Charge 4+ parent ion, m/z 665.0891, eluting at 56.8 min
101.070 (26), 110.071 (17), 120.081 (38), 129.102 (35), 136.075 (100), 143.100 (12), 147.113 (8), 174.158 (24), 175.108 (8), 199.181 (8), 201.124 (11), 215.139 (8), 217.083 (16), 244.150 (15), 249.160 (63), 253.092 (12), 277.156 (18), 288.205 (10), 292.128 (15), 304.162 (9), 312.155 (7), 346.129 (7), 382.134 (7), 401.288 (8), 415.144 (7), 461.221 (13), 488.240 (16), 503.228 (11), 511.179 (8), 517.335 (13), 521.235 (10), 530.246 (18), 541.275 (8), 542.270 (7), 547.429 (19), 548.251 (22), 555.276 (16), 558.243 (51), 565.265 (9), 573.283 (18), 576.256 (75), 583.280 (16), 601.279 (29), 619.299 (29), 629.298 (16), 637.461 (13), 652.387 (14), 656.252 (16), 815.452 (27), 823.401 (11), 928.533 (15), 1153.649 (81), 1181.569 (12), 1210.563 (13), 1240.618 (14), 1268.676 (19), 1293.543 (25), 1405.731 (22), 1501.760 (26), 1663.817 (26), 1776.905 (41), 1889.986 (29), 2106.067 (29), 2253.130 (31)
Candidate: LYQFDTLLEEHDPQLYNHLLR
Assignment confidence: firm
Mods: none; Molecular formula: C122H181N31O36; Theoretical neutral mass: 2656.3286 Da; Mass error: -0.5 ppm; Matched intensity: 52%; Residues the ladder does not order: L1-Y2, D5-T6, P13-Q14, N17-H18, L20-R21
Matched peaks: 101.07 (Imm-Q) | 110.07 (Imm-H) | 120.08 (Imm-F) | 136.08 (Imm-Y) | 215.14 (int TL) | 217.08 (int DT) | 249.16 (a2) | 253.09 (int HD) | 277.16 (b2) | 288.21 (y2) | 292.13 (int YQ) | 382.13 (int EHD) | 401.29 (y3) | 511.18 (int EEHD) | 555.28 (y13+++) | 652.39 (y5) | 815.45 (y6) | 823.40 (y13-H2O++) | 928.53 (y7) | 1153.65 (y9) | 1268.68 (y10) | 1405.73 (y11) | 1663.82 (y13) | 1776.91 (y14) | 1889.99 (y15) | 2106.07 (y17) | 2253.13 (y18)

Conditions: Proteolysis: trypsin.